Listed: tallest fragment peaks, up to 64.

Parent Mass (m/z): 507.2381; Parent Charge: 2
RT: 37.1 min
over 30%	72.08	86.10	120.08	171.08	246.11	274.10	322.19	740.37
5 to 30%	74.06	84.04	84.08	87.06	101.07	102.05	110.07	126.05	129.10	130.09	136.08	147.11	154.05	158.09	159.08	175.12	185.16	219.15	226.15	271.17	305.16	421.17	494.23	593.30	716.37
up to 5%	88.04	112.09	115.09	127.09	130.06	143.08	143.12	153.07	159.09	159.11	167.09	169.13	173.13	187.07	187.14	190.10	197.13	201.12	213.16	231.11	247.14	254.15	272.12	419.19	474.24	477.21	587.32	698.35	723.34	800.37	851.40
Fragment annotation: 175.12: y1, 322.19: y2, 494.23: y4, 593.30: y5, 740.37: y6, 274.10: b2, 421.17: b3, 158.09: y1-NH3, 305.16: y2-NH3, 477.21: y4-NH3, 723.34: y6-NH3, 851.40: y7-H2O, 246.11: a2, 219.15: internal-FV-CO, 247.14: internal-FV, 272.12: internal-VGD, 419.19: internal-FVGD, 72.08: Imm-V, 84.04: Imm-E-H2O, 88.04: Imm-D, 102.05: Imm-E, 112.09: Imm-R-NH3, 120.08: Imm-F
Leading candidate: [+57.0215]-SEFVGDFR (uncertain); or SE[+57.0215]FVGDFR (outside chance)
Too few site-determining ions to place the modification firmly.
Observed mass: 1012.462 Da

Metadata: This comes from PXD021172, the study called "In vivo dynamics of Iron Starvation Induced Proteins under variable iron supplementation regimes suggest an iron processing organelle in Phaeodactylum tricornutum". In terms of species, the sample is from Phaeodactylum tricornutum. Conditions of this sample: material: cells. Digestion enzyme: trypsin. MS used: Q Exactive Plus.